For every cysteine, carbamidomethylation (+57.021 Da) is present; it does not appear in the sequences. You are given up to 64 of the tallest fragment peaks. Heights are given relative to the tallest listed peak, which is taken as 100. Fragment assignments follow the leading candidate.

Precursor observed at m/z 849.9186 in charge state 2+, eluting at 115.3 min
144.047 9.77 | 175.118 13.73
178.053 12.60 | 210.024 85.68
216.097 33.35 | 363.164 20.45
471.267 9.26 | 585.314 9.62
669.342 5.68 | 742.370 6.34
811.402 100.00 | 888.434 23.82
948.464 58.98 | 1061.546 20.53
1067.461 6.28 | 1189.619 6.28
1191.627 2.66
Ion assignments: 175.118 y1; 471.267 y4; 585.314 y5; 811.402 y7; 948.464 y8; 1061.546 y9; 1189.619 y10; 742.370 y12++; 216.097 b2; 363.164 b3; 888.434 b7
Peptide call: SQFFQIHPENPQAR, probability 0.99
Calculated monoisotopic mass: 1697.8274 Da | Mass error: -2.8 ppm | Intensity explained: 71% | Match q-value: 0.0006 | Protein: Maturation enzyme (yciO, Q88EG5) | Species: Pseudomonas putida | Precursor neutral mass: 1697.823 Da | Residues whose order the peaks leave open: S1-Q2, P8-E9, P11-A13

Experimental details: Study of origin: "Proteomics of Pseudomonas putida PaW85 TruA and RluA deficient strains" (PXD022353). Species sampled: Pseudomonas putida KT2440. Sample details: strain: PaW85 (KT2440 isogenic); material: whole cells; genotype: rluA deletion; medium: M9 glucose + casamino acids; time: mid-log phase. The proteins underwent trypsin digestion. Spectra were acquired on LTQ Orbitrap XL.